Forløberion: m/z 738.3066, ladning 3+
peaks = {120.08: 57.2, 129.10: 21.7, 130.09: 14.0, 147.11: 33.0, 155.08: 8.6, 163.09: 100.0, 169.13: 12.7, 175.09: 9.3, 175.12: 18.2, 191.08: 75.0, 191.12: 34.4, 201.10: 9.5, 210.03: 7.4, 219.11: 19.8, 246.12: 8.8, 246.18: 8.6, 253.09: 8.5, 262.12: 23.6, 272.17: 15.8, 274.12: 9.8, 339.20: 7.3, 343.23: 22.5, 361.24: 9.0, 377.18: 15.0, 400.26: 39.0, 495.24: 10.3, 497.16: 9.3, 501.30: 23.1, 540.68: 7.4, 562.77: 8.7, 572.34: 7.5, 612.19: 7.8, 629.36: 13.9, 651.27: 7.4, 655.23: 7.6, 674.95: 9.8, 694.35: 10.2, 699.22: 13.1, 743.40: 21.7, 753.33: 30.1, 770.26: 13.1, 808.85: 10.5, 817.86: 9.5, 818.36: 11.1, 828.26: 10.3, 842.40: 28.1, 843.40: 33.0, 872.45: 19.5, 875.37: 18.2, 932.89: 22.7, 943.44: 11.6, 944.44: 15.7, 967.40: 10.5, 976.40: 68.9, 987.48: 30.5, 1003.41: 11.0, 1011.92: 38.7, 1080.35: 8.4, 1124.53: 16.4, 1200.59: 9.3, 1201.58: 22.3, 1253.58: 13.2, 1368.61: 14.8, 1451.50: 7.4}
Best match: [+43.0058]-FASDDEHDEHDENGATGPVK (confidence 99%)
Modified residues: carbamylation on the N-terminus
Calculated monoisotopic mass: 2211.8941 Da
Mass error: +1.7 ppm
Explained intensity: 68%
Bonds covered: 19 of 19
Order taken from the database: none
Identified fragments: 120.08 -> F immonium | 129.10 -> y1-H2O | 130.09 -> y1-NH3 | 147.11 -> y1 | 155.08 -> int GP | 163.09 -> a1 | 191.08 -> b1 | 246.18 -> y2 | 253.09 -> int HD | 262.12 -> b2 | 343.23 -> y3 | 400.26 -> y4 | 497.16 -> int DDEH | 501.30 -> y5 | 562.77 -> y11²⁺ | 572.34 -> y6 | 629.36 -> y7 | 651.27 -> y18³⁺ | 674.95 -> y19³⁺ | 743.40 -> y8 | 753.33 -> y14²⁺ | 808.85 -> y15-H2O²⁺ | 817.86 -> y15²⁺ | 818.36 -> y15²⁺ M+1 | 872.45 -> y9 | 875.37 -> y16²⁺ | 932.89 -> y17²⁺ | 967.40 -> y18-H2O²⁺ | 976.40 -> y18²⁺ | 987.48 -> y10 | 1003.41 -> y19-NH3²⁺ | 1011.92 -> y19²⁺ | 1124.53 -> y11 | 1253.58 -> y12 | 1368.61 -> y13

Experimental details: Sample source (organism): Homo sapiens. Recorded for this sample: clinical group: histologically normal; time: adult; material: CD4+ T cells; extract: basic reversed-phase peptide fractionation; method: basic reversed-phase fractionation, LTQ Orbitrap Elite; fraction: 04. Protease used: trypsin. The data were collected using HCD fragmentation.